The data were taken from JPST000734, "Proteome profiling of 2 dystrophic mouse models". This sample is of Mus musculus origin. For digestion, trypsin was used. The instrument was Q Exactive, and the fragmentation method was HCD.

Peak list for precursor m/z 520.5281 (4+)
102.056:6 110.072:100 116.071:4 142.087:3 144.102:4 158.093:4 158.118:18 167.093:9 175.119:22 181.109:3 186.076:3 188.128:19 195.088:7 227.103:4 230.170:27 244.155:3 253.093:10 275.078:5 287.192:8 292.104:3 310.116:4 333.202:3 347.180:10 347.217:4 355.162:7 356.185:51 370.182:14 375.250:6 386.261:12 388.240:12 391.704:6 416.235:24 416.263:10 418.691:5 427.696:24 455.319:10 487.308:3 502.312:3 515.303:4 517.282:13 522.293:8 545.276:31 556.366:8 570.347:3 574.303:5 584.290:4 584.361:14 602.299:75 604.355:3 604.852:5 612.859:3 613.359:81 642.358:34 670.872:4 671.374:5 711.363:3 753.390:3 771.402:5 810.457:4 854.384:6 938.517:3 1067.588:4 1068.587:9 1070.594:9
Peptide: [TMT6plex]-GEEGHDPK[TMT6plex]EPEQLR (very high, 99%)
Modified residues: a TMT 6/10/11-plex tag on the N-terminus and a TMT 6/10/11-plex tag on K8 | Chemical formula: C83[13C]8H145N23[15N]2O30 | Monoisotopic mass: 2078.0798 Da | Error: +1.7 ppm | Matched intensity: 74% | Backbone bonds with an ion: 10 of 13 | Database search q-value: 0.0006 | Taxon: Mus musculus | Measured neutral mass: 2078.083 Da | Residues the ladder does not order: P7-K8, P10-E11, Q12-L13
Ions assigned:
- 102.056: immonium E
- 110.072: immonium H
- 158.093: y1-NH3
- 167.093: internal GH-CO
- 175.119: y1
- 195.088: internal GH
- 227.103: internal EP
- 230.170: cleaved tag
- 253.093: internal HD
- 287.192: b1
- 310.116: internal GHD
- 355.162: internal PEQ
- 370.182: b5^2+
- 388.240: a2
- 416.235: b2
- 416.263: y3
- 418.691: b6-H2O^2+
- 427.696: b6^2+
- 455.319: internal PK[TMT6plex]
- 487.308: internal K[TMT6plex]E
- 517.282: a3
- 545.276: b3
- 570.347: internal DPK[TMT6plex]
- 574.303: a4
- 584.290: b4-H2O
- 584.361: internal PK[TMT6plex]E
- 602.299: b4
- 604.355: y8-H2O^2+
- 604.852: y8-NH3^2+
- 613.359: y8^2+
- 642.358: y5
- 670.872: y9^2+
- 671.374: y9^2+ isotope
- 753.390: y6-H2O
- 771.402: y6
- 810.457: internal PK[TMT6plex]EPE
- 854.384: b6
- 938.517: internal PK[TMT6plex]EPEQ